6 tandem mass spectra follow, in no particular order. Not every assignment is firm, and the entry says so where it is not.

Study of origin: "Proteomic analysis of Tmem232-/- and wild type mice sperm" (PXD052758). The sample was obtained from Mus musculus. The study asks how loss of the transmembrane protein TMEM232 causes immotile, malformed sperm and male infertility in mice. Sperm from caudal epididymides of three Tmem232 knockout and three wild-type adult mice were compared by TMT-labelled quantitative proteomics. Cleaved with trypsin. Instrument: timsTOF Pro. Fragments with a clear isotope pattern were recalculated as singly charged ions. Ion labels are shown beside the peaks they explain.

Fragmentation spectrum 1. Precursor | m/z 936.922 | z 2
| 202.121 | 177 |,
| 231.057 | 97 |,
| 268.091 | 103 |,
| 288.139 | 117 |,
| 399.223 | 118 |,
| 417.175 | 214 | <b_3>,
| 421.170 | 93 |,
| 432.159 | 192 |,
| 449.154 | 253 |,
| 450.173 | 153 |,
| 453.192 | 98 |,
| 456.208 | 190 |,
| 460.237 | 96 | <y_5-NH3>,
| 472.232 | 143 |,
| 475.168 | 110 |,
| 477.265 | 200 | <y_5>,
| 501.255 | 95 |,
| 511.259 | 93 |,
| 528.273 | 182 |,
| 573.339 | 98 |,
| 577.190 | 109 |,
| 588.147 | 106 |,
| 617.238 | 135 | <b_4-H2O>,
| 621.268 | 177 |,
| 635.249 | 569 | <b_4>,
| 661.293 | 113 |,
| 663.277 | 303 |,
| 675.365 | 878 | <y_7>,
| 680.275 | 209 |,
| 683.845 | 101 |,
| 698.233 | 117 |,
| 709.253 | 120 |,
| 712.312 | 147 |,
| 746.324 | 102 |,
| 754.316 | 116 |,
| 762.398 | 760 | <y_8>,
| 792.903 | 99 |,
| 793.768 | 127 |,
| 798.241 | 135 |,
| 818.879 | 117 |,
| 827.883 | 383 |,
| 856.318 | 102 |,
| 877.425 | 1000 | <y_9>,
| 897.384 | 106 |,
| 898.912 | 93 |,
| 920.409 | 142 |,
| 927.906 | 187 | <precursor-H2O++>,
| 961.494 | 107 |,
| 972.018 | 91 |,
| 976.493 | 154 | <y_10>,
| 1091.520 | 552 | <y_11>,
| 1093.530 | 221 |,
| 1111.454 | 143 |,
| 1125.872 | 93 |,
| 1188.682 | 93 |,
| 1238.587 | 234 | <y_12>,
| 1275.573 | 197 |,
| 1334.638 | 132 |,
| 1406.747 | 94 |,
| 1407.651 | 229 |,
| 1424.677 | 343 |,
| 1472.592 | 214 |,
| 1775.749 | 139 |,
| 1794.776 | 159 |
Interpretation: WTEW[+31.9898]FDVDSPTSGSVK
Reliability: fair
Close rivals: W[+31.9898]TEWFDVDSPTSGSVK, speculative

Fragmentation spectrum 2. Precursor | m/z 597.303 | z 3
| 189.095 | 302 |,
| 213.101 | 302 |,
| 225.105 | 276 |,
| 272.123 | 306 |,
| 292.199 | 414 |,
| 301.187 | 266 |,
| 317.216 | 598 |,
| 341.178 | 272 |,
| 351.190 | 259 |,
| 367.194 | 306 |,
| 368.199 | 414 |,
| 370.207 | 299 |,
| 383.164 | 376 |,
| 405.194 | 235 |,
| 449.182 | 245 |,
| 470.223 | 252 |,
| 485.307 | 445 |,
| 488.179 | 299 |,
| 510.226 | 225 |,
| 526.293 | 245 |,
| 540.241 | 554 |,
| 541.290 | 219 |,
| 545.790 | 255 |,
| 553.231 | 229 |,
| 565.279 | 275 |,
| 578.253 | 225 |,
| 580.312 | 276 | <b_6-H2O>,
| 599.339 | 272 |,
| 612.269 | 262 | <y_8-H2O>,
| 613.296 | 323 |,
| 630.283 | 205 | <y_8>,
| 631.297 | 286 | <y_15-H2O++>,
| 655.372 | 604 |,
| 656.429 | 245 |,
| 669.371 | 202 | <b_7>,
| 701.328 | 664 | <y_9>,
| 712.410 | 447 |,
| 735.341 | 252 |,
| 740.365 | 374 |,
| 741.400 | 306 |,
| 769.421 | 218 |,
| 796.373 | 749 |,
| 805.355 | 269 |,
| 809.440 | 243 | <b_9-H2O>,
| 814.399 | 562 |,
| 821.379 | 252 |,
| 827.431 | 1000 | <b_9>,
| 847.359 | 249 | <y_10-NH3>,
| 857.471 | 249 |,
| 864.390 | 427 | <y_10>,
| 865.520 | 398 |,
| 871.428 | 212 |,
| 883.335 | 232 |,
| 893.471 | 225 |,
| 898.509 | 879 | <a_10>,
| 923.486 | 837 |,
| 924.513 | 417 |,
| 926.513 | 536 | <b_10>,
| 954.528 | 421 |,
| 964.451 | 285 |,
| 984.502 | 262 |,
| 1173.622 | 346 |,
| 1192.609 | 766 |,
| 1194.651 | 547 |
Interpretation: VRPASSAASVYAGAGGSGS[-18.0106]R
Reliability: speculative
Close rivals: VRPASSAASVYAGAGGS[-18.0106]GSR, speculative

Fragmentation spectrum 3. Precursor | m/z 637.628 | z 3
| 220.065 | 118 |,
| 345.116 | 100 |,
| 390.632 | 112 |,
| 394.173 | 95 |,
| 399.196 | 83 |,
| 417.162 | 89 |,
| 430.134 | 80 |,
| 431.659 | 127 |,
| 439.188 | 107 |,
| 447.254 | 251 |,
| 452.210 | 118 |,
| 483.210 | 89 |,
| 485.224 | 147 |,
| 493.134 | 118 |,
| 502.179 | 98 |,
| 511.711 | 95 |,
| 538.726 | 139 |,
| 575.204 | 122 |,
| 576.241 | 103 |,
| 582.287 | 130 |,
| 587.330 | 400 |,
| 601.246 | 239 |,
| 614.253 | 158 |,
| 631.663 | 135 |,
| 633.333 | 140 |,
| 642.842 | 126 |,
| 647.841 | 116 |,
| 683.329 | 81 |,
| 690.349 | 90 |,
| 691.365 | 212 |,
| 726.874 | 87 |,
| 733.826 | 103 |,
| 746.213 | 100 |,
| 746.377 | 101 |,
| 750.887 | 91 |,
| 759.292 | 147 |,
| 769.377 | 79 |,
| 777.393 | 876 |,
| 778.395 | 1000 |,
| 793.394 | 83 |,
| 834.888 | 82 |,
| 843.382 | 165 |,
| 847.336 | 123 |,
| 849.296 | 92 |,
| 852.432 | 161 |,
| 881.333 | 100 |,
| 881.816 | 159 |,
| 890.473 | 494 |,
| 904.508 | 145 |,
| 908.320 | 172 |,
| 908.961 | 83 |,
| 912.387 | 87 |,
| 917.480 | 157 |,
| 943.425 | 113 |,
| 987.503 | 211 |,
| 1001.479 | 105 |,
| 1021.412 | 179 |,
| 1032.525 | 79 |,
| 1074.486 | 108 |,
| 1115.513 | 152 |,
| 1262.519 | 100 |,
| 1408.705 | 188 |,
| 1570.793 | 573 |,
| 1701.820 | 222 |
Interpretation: not identified

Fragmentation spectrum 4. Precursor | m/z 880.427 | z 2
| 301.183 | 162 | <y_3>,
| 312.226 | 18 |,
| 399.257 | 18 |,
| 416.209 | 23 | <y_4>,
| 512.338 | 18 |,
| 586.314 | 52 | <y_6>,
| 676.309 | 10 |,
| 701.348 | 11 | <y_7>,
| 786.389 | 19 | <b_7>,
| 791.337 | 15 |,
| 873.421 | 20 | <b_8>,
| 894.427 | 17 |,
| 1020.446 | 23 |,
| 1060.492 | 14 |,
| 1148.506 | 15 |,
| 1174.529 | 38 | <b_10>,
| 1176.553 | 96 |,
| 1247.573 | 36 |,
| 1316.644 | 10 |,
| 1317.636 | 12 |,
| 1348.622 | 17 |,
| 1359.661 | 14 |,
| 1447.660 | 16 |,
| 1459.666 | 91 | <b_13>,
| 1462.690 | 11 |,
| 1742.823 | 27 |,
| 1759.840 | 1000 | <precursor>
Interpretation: MNRPSSISWDGLDPGK
Reliability: good
Close rivals: n/a
Calculated monoisotopic mass: 1758.8359 Da
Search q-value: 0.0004

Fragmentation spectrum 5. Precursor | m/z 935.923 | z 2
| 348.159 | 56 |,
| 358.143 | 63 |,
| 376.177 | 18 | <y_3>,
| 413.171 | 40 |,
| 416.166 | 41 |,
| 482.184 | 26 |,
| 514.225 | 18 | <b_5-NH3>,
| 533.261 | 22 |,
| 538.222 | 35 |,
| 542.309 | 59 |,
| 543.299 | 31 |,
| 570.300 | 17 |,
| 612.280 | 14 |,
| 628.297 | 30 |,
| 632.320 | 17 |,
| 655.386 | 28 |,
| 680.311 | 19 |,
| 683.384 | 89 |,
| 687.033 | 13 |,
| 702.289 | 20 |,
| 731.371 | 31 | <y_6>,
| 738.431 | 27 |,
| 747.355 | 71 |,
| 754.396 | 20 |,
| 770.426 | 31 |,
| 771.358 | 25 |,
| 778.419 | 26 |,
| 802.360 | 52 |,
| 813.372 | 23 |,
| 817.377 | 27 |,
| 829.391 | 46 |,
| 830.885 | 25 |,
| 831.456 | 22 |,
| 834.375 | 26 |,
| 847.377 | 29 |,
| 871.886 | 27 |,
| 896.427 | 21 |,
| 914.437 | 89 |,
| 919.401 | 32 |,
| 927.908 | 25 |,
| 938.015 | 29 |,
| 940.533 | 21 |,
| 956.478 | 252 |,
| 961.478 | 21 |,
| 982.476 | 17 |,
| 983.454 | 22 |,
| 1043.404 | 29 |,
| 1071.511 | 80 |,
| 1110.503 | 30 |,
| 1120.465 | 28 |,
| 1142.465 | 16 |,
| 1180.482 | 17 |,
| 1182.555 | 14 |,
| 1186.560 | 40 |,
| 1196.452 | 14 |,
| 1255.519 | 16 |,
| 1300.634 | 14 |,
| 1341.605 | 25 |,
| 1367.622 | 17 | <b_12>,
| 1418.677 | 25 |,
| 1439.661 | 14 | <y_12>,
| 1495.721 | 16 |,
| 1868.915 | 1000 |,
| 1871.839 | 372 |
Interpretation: GPNYVC[+57.0215]AQEVNLQNDK, carrying a sodium ion in place of a proton (+21.982 Da) at an undetermined site
Reliability: speculative
Close rivals: n/a

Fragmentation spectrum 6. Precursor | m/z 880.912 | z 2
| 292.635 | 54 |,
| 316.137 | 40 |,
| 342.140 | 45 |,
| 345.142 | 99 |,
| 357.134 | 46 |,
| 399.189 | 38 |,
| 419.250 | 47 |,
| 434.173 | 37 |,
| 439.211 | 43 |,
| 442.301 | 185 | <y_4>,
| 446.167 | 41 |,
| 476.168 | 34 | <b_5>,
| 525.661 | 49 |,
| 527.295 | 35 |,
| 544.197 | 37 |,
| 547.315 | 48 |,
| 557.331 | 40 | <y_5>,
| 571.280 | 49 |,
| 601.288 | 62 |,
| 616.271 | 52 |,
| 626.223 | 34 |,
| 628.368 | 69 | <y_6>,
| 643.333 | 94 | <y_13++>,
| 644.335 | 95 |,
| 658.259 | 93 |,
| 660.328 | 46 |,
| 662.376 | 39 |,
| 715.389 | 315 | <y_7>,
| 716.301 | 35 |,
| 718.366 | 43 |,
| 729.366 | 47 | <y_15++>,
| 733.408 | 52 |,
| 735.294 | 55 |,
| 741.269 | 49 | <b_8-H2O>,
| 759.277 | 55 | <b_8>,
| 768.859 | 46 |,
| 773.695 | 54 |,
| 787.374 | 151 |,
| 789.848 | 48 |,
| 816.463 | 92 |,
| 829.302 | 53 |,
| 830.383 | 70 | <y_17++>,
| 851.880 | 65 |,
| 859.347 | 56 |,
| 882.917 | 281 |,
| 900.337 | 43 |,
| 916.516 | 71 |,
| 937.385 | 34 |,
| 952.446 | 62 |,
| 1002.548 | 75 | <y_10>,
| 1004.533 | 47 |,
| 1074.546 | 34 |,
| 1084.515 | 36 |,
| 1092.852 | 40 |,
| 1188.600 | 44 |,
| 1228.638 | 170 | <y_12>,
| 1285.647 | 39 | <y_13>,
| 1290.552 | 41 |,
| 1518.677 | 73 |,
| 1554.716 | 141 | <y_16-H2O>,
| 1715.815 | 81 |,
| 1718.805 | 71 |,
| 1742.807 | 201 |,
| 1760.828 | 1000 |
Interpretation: TSN[+0.9840]GDGPESTVSADPVVK
Reliability: good
Close rivals: n/a
Calculated monoisotopic mass: 1759.8112 Da
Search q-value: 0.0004